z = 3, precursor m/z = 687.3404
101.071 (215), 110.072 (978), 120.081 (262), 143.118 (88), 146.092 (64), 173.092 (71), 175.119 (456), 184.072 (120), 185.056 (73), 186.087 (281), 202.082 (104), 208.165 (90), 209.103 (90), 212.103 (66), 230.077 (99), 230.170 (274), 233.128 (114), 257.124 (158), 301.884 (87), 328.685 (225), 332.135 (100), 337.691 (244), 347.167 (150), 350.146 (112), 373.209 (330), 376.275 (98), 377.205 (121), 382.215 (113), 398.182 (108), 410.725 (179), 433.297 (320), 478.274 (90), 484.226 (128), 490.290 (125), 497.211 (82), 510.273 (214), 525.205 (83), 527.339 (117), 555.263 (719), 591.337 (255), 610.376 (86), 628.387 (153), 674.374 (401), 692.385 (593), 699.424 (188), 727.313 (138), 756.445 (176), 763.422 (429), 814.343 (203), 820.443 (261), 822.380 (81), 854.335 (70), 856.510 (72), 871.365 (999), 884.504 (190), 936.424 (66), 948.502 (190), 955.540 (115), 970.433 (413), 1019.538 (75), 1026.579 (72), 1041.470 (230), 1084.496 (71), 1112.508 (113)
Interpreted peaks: 175.119 is y1; 347.167 is y3; 484.226 is y4; 555.263 is y5; 727.313 is y7; 814.343 is y8; 871.365 is y9; 970.433 is y10; 1041.470 is y11; 1112.508 is y12; 377.205 is b1; 490.290 is b2; 591.337 is b3; 692.385 is b4; 763.422 is b5; 820.443 is b6; 948.502 is b7; 1019.538 is b8; 854.335 is y9-NH3; 527.339 is b3-CH4SO; 628.387 is b4-CH4SO; 674.374 is b4-H2O; 699.424 is b5-CH4SO; 756.445 is b6-CH4SO; 884.504 is b7-CH4SO; 955.540 is b8-CH4SO; 1026.579 is b9-CH4SO; 173.092 is internal-TA; 184.072 is internal-GSG-H2O; 186.087 is internal-GQ; 202.082 is internal-GSG; 209.103 is internal-AH; 257.124 is internal-AGQ; 101.071 is Q immonium; 110.072 is H immonium; 230.170 is tag ion
Suggested sequence: (tmt)-M(ox)LTTAGQAAVGSGDAHGDR
Certainty: 0.99
Alternative assignments: -
Mods: a TMT 6/10/11-plex tag on the N-terminus and oxidation on M1; Molecular formula: C80[13C]4H139N26[15N]O31S; Theoretical neutral mass: 2058.9956 Da; Explained intensity: 72%; Backbone bonds with an ion: 16 of 18; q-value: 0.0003; Protein match: Plakophilin-2 (Pkp2, Q9CQ73); Protein's organism: Mus musculus; Neutral mass: 2058.999 Da

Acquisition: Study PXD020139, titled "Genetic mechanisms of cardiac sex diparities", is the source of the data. The sample was sourced from Mus musculus. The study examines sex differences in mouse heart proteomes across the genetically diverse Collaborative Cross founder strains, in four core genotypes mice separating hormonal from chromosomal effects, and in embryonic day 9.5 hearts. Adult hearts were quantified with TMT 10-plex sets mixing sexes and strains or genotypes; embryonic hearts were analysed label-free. The sample: material: heart; mixed conditions: sexes and strains or genotypes in one TMT set; fraction: 3. The digest was prepared with trypsin. Spectra from Q Exactive HF, fragmentation method HCD.